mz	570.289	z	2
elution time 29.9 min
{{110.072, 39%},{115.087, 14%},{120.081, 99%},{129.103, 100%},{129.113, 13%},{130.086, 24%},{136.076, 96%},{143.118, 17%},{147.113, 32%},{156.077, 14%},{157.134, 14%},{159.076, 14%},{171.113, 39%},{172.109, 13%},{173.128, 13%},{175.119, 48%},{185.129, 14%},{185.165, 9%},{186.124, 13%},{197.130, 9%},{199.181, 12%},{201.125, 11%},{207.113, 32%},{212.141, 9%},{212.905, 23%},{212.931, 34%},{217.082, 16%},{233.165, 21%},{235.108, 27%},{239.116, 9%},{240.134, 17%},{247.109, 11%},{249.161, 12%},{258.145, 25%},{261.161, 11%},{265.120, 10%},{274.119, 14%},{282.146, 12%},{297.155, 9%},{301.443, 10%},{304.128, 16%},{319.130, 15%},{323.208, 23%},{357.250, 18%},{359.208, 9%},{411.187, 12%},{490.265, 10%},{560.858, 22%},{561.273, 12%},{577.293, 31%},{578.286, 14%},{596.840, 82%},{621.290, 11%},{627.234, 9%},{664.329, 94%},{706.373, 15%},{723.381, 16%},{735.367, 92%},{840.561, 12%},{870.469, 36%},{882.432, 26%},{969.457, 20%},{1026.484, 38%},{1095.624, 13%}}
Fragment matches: y1+ +R = 175.119 | y4+ +SLD = 490.265 | y5+ +S = 577.293 | y6+ +S = 664.329 | y7+ +A = 735.367 | y8+ +F = 882.432 | y9+ +S = 969.457 | y10+ +G = 1026.484 | b2+ +LG = 171.113 | b3+ +S = 258.145 | b3-H2O+ = 240.134 | a2+ = 143.118 | Imm-F = 120.081 | Imm-R = 129.113
Candidate: LGSFASSSLDR [0.99]
PTMs: none
Formula: C48H78N14O18
Calculated monoisotopic mass: 1138.5619 Da
Explained intensity: 35%
Backbone bonds with an ion: 8 of 10
Source protein: NAD(P)(+)--arginine ADP-ribosyltransferase (art4, E7F1D1)
Residues: 169-179
Taxon: Danio rerio
Measured neutral mass: 1138.563 Da
Stretches of unproven order: S8-D10

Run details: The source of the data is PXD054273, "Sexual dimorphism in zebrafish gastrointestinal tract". The sample originates from Danio rerio. Experimental condition: material: gastrointestinal tract. Enzyme used for proteolysis: trypsin. Note that the data were acquired on Q Exactive HF with HCD fragmentation.